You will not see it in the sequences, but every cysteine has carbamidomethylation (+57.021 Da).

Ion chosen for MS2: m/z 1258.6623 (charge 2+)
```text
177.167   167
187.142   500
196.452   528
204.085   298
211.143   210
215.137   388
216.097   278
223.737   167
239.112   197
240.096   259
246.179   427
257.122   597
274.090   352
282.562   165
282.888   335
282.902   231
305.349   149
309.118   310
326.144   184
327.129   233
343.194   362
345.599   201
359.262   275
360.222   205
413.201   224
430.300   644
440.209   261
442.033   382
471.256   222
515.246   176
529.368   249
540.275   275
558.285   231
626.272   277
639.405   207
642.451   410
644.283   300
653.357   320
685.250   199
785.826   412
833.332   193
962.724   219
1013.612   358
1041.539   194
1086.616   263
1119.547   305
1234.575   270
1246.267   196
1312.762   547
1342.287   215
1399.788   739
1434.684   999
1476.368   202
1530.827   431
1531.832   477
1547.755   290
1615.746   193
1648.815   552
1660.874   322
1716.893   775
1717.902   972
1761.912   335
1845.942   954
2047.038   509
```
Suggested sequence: TLQQSIEGEMSGELEELLVAIVK
Match probability: 99%
PTMs: none; Error: +0.4 ppm; Explained intensity: 43%; Cleavages seen: 15 of 22; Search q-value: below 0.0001; Neutral mass: 2515.310 Da
Peak assignments:
```text
177.167   167 = n/a
187.142   500 = a2
196.452   528 = n/a
204.085   298 = n/a
211.143   210 = n/a
215.137   388 = b2
216.097   278 = n/a
223.737   167 = n/a
239.112   197 = n/a
240.096   259 = n/a
246.179   427 = y2
257.122   597 = n/a
274.090   352 = n/a
282.562   165 = n/a
282.888   335 = n/a
282.902   231 = n/a
305.349   149 = n/a
309.118   310 = n/a
326.144   184 = n/a
327.129   233 = n/a
343.194   362 = b3
345.599   201 = n/a
359.262   275 = y3
360.222   205 = n/a
413.201   224 = n/a
430.300   644 = y4
440.209   261 = n/a
442.033   382 = n/a
471.256   222 = b4
515.246   176 = n/a
529.368   249 = y5
540.275   275 = b5-H2O
558.285   231 = b5
626.272   277 = n/a
639.405   207 = n/a
642.451   410 = y6
644.283   300 = n/a
653.357   320 = b6-H2O
685.250   199 = n/a
785.826   412 = n/a
833.332   193 = n/a
962.724   219 = n/a
1013.612   358 = y9
1041.539   194 = n/a
1086.616   263 = n/a
1119.547   305 = n/a
1234.575   270 = n/a
1246.267   196 = n/a
1312.762   547 = y12
1342.287   215 = n/a
1399.788   739 = y13
1434.684   999 = n/a
1476.368   202 = n/a
1530.827   431 = y14
1531.832   477 = y14 isotope
1547.755   290 = n/a
1615.746   193 = n/a
1648.815   552 = n/a
1660.874   322 = n/a
1716.893   775 = y16
1717.902   972 = y16 isotope
1761.912   335 = n/a
1845.942   954 = y17
2047.038   509 = n/a
```
Likely also present: DELGASAILTISLDNSMGGVATQVR [z=2] - 644.283 (b7); 1119.547 (y11); 1234.575 (y12); 1434.684 (y14); 1648.815 (y16); 1761.912 (y17)

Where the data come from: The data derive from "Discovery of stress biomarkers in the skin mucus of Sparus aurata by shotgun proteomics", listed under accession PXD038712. The sample was sourced from Sparus aurata. Experimental condition: material: skin mucus; treatment: repeated net-handling. Protease for the digest: trypsin. Spectra from Q Exactive.